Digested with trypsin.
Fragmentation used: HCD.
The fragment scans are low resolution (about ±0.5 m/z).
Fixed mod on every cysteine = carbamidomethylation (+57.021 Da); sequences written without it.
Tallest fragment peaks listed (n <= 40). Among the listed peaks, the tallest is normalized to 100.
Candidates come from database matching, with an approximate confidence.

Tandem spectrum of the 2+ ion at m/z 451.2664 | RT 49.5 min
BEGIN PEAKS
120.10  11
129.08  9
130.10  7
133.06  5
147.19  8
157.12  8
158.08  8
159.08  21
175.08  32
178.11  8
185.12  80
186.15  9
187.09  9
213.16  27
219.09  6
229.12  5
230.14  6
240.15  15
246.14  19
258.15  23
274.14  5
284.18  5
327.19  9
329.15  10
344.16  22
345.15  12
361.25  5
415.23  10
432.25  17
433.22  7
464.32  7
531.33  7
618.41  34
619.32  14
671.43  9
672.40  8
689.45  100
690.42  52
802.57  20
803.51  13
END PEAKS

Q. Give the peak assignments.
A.
- y6, 689.45
- a2, 185.12
- y6 M+1, 690.42
- y5, 618.41
- y1, 175.08
- b2, 213.16
- y2-NH3, 344.16
- immonium W, 159.08
- y7, 802.57
- y3, 432.25
- y5 M+1, 619.32
- y7 M+1, 803.51
- y3-NH3, 415.23
- y6-H2O, 671.43
- y1-H2O, 157.12
- y4, 531.33
- y3 M+1, 433.22
- b3, 284.18
- y2, 361.25

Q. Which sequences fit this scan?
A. VLASVAWR
ID confidence: secure

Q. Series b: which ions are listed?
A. b2 and b3.

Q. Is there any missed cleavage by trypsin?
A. Zero.